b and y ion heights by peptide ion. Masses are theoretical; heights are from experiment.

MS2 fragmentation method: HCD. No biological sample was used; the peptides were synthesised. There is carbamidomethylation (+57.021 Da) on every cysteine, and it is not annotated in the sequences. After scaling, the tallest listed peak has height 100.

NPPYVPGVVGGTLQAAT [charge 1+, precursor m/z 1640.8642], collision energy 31
212.103	5	b2
309.156	4	b3
472.219	16	b4
571.287	30	b5
718.373	5	y8
725.362	3	b7
824.430	13	b8
923.499	18	b9
980.520	3	b10
1070.584	100	y12
1138.589	4	b12
1169.652	9	y13
1251.673	5	b13
1379.732	3	b14
1429.769	8	y15
1450.769	4	b15
1521.806	4	b16
1526.821	36	y16

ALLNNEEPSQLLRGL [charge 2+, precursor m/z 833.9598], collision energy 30
132.102	1	y1
185.128	20	b2
189.123	1	y2
298.213	6	b3
345.224	14	y3
412.255	3	b4
442.272	3	y8 2+
458.309	11	y4
526.298	2	b5
571.393	10	y5
628.336	1	y11 2+
655.341	3	b6
685.357	1	y12 2+
699.451	4	y6
741.899	1	y13 2+
784.384	1	b7
786.483	5	y7
883.536	100	y8
1012.579	31	y9
1096.527	1	b10
1141.621	15	y10
1209.611	1	b11
1255.664	15	y11
1369.707	16	y12
1482.791	4	y13

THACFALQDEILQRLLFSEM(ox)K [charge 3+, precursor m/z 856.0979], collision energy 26
147.113	7	y1
239.114	100	b2
294.148	13	y2
310.151	34	b3
423.191	2	y3
470.182	9	b4
510.223	12	y4
617.250	7	b5
640.855	2	y10 2+
657.291	9	y5
688.287	8	b6
697.397	3	y11 2+
761.919	8	y12 2+
770.375	3	y6
819.432	2	y13 2+
842.417	4	b14 2+
883.459	10	y7
883.461	10	y14 2+
898.959	6	b15 2+
929.430	3	b8
940.003	10	y15 2+
955.501	12	b16 2+
975.522	14	y16 2+
1029.036	8	b17 2+
1044.457	4	b9
1049.056	15	y17 2+
1072.552	5	b18 2+
1129.071	46	y18 2+
1137.073	7	b19 2+
1164.590	96	y19 2+
1167.619	3	y9
1173.499	5	b10
1210.590	3	b20 2+
1286.583	3	b11
1683.827	2	b14

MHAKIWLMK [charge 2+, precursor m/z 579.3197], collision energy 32
147.113	30	y1
269.107	100	b2
278.153	33	y2
340.144	24	b3
384.205	2	b6 2+
391.237	11	y3
440.747	7	b7 2+
468.239	5	b4
506.267	3	b8 2+
513.799	57	y8 2+
577.317	18	y4
581.323	9	b5
690.401	11	y5
767.402	8	b6
818.496	19	y6
880.486	15	b7
889.533	58	y7
1011.527	6	b8
1026.592	8	y8

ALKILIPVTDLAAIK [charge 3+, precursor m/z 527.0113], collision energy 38
147.113	22	y1
185.128	15	b2
260.197	24	y2
313.223	11	b3
326.741	1	b6 2+
331.234	23	y3
375.268	5	b7 2+
402.271	24	y4
426.307	58	b4
464.279	15	y9 2+
515.355	33	y5
539.392	87	b5
630.382	23	y6
652.476	86	b6
731.430	100	y7
749.528	1	b7
830.498	25	y8
848.597	2	b8
927.551	22	y9

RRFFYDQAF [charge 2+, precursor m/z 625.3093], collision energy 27
166.086	4	y1
237.123	2	y2
304.177	1	b4 2+
313.210	1	b2
365.182	4	y3
385.708	1	b5 2+
443.222	100	b6 2+
460.278	1	b3
480.209	1	y4
507.251	8	b7 2+
542.770	10	b8 2+
770.410	1	b5
885.437	7	b6
1013.495	1	b7
1093.510	1	y8

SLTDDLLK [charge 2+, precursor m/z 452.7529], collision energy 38
147.113	36	y1
201.123	100	b2
260.197	18	y2
417.198	7	b4
488.308	8	y4
603.335	4	y5
704.383	18	y6

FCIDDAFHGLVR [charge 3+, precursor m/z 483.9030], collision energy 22
175.119	1	y1
274.187	1	y2
291.180	4	y5 2+
308.106	23	b2
364.714	1	y6 2+
387.271	1	y3
400.232	5	y7 2+
421.190	2	b3
444.293	6	y4
457.746	7	y8 2+
503.708	2	b8 2+
515.259	23	y9 2+
532.219	1	b9 2+
536.217	1	b4
571.801	100	y10 2+
581.352	5	y5
588.761	1	b10 2+
651.244	1	b5
651.817	32	y11 2+
722.281	1	b6
728.420	1	y6
799.457	1	y7
869.350	1	b7
914.484	1	y8
1029.511	1	y9

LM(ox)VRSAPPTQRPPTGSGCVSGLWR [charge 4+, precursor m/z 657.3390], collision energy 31
175.119	7	y1
237.645	1	y3 2+
258.652	1	b4 2+
261.127	2	b2
309.672	5	y5 2+
337.686	11	b6 2+
359.206	3	y6 2+
361.198	11	y2
386.213	16	b7 2+
418.564	1	b11 3+
434.739	3	b8 2+
439.221	3	y7 2+
474.282	6	y3
483.266	1	b13 3+
485.263	4	b9 2+
531.304	36	y4
564.966	1	b16 3+
583.974	12	b17 3+
603.328	1	b5
618.336	100	y5
627.343	10	b11 2+
651.664	18	y18 3+
674.365	33	b6
687.335	3	y13 2+
699.351	2	b20 3+
717.404	28	y6
756.387	1	y21 3+
765.386	2	y14 2+
771.418	2	b7
774.919	5	b14 2+
789.410	4	y22 3+
803.430	6	b15 2+
829.415	6	y15 2+
838.422	4	y23 3+
846.946	8	b16 2+
875.457	21	b17 2+
877.435	4	y7
879.939	9	y16 2+
928.465	21	y17 2+
934.456	3	y8
955.472	24	b18 2+
969.519	1	b9
976.992	2	y18 2+
1005.006	3	b19 2+
1048.522	1	b20 2+

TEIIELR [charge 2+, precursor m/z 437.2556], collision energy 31
175.119	15	y1
231.098	64	b2
288.203	24	y2
344.182	4	b3
417.246	24	y3
530.330	58	y4
643.414	100	y5
772.456	11	y6

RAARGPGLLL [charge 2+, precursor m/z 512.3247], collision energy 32
132.102	39	y1
228.146	16	b2
245.186	77	y2
256.656	14	b5 2+
299.183	10	b3
333.693	21	b7 2+
390.235	46	b8 2+
446.777	100	b9 2+
455.284	34	b4
569.366	11	y6
779.464	6	b8
796.504	21	y8
867.541	59	y9

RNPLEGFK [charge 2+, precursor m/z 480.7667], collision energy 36
147.113	62	y1
241.148	5	b4 2+
271.151	35	b2
294.181	17	y2
305.669	3	b5 2+
334.180	1	b6 2+
351.203	22	y3
368.204	4	b3
480.245	7	y4
481.288	45	b4
610.331	45	b5
667.352	100	b6
690.382	8	y6
804.425	1	y7
814.421	20	b7